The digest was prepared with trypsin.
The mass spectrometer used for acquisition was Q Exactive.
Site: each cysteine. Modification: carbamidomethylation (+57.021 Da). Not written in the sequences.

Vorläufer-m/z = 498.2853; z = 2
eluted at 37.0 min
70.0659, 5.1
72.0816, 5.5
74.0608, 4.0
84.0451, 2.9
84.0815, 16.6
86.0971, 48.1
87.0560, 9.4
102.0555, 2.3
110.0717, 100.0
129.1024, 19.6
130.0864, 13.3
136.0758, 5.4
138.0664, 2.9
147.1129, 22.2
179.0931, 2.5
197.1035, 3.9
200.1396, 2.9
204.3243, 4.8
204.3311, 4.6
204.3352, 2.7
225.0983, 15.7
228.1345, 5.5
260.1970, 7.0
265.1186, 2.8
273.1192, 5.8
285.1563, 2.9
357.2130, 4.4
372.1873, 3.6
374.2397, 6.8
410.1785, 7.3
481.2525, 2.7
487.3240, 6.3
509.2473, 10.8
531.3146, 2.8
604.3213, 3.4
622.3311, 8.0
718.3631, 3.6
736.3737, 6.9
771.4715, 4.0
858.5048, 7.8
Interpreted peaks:
* 147.1129 = y1+
* 260.1970 = y2+
* 374.2397 = y3+
* 487.3240 = y4+
* 771.4715 = y7+
* 858.5048 = y8+
* 225.0983 = b2+
* 410.1785 = b4+
* 509.2473 = b5+
* 622.3311 = b6+
* 736.3737 = b7+
* 129.1024 = y1-H2O+
* 130.0864 = y1-NH3+
* 357.2130 = y3-NH3+
* 604.3213 = b6-H2O+
* 718.3631 = b7-H2O+
* 197.1035 = a2+
* 481.2525 = a5+
* 200.1396 = internal-LN-CO
* 228.1345 = internal-LN
* 273.1192 = internal-SNA
* 285.1563 = internal-NAV
* 372.1873 = internal-SNAV
* 72.0816 = imm. V
* 84.0815 = imm. K-NH3
* 86.0971 = imm. L/I
* 87.0560 = imm. N
* 110.0717 = imm. H
Rank 1: HSNAVLNLK
Reliability: 0.99
Modified residues: none
Molecular formula: C43H74N14O13
Precursor error: +0.1 ppm
Share of listed intensity explained: 89%
Bonds covered: 7 of 8
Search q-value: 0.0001
Observed mass: 994.556 Da
Order taken from the database: N3-A4